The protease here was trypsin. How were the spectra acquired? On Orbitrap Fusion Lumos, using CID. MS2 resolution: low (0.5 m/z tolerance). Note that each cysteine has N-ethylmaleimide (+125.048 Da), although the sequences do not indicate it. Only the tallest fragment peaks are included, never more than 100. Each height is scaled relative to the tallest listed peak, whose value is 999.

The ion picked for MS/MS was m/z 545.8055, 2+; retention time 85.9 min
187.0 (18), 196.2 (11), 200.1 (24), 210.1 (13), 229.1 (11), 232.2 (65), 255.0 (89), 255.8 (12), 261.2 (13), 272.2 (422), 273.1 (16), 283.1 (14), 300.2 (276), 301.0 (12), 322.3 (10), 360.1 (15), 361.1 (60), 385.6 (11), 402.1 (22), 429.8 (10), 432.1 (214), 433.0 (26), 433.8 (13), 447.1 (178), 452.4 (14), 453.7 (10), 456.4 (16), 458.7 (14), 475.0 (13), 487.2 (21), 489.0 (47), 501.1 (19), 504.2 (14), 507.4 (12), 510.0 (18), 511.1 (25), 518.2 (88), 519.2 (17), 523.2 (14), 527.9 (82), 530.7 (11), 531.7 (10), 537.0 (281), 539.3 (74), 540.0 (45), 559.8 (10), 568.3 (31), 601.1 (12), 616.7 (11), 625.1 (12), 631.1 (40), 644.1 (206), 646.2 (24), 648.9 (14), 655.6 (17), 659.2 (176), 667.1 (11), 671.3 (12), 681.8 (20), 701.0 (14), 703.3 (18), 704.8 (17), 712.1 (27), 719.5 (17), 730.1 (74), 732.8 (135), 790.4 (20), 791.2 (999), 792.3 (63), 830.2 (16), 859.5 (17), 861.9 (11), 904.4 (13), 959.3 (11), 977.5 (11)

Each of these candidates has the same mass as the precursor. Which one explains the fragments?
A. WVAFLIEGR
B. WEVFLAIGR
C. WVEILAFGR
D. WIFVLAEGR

Answer: D

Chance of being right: 0.99
Peaks accounted for: 791.2 y7; 272.2 a2; 537.0 precursor-H2O++; 300.2 b2; 432.1 y4; 644.1 y6; 447.1 b3; 659.2 b5; 518.2 a4; 730.1 b6; 232.2 y2; 792.3 y7 M+1; 361.1 y3; 433.0 y4 M+1